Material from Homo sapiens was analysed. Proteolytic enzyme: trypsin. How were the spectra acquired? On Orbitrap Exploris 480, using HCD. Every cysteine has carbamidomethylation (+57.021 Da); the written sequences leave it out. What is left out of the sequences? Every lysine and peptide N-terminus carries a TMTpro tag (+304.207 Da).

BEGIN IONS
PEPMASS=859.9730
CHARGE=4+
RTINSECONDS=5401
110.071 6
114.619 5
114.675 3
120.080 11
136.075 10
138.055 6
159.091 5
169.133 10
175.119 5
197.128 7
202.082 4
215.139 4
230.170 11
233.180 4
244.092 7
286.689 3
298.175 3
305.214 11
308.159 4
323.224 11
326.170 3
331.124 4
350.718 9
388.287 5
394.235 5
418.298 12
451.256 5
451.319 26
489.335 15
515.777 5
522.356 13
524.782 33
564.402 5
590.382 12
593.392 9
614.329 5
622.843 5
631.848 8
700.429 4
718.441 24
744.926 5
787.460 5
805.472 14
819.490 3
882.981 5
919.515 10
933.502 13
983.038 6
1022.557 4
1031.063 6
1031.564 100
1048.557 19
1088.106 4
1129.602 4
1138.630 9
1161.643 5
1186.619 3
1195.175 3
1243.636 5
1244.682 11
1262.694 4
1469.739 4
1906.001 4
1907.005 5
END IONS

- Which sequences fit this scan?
  1. LATQSNEITIPVTFESRAQLGGPEAAK: secure, 99%

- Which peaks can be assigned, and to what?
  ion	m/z
F immonium	120.08
internal PV-CO	169.13
internal PV	197.13
internal SN	202.08
internal IT	215.14
internal NE	244.09
internal PVT	298.18
whole tag	305.21
internal SNE	331.12
b1	418.30
y1	451.32
b2	489.34
y2	522.36
b3	590.38
y3	593.39
b4-H2O	700.43
b4	718.44
y12^2	744.93
b5-H2O	787.46
b5	805.47
y5	819.49
y14^2	882.98
b6	919.52
y15^2	933.50
y16^2	983.04
y17-H2O^2	1022.56
y17^2	1031.56
b7	1048.56
y18^2	1088.11
y19^2	1138.63
b8	1161.64
y20^2	1195.18
b9-H2O	1244.68
b9	1262.69

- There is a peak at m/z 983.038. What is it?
  Identity of m/z 983.038: y16^2 - the last 16 residues (VTFESRAQLGGPEAAK), charge 2+.